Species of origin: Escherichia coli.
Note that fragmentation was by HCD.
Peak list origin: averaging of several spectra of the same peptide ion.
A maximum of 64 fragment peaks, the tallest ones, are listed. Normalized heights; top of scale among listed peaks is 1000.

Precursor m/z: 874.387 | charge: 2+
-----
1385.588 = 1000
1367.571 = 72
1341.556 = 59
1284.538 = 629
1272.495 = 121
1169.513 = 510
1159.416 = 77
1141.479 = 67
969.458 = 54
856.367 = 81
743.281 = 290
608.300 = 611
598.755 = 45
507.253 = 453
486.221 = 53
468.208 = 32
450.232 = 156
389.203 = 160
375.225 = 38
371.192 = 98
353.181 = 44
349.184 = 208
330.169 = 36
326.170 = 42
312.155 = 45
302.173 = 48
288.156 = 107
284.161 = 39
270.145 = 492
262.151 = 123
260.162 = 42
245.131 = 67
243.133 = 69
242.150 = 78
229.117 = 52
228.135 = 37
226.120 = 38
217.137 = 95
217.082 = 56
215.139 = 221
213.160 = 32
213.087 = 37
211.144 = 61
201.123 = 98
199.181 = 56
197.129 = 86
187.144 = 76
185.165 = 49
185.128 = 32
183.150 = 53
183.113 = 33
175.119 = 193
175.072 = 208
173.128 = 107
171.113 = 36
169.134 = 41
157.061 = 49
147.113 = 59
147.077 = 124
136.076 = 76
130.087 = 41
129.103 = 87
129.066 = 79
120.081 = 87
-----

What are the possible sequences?
1) SSITDCM(ox)IIC(cam)TGTSSR (confidence 0.99)

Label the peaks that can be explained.
175.12 (y1); 262.15 (y2); 349.18 (y3); 450.23 (y4); 507.25 (y5); 608.30 (y6); 175.07 (b2); 288.16 (b3); 389.20 (b4); 1341.56 (y12-H2O); 157.06 (b2-H2O); 270.15 (b3-H2O); 371.19 (b4-H2O); 486.22 (b5-H2O); 147.08 (a2); 260.16 (a3); 284.16 (int(SIT-H2O)); 302.17 (int(SIT)); 312.16 (int(ITD-H2O)); 330.17 (int(ITD))

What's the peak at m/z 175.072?
m/z 175.072 represents b2, namely the first 2 residues (SS), charge 1+.

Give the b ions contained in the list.
b2, b3 and b4.

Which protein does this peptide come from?
Ribosomal silencing factor RsfS (rsfS, P0AAT6), residues 31 to 46.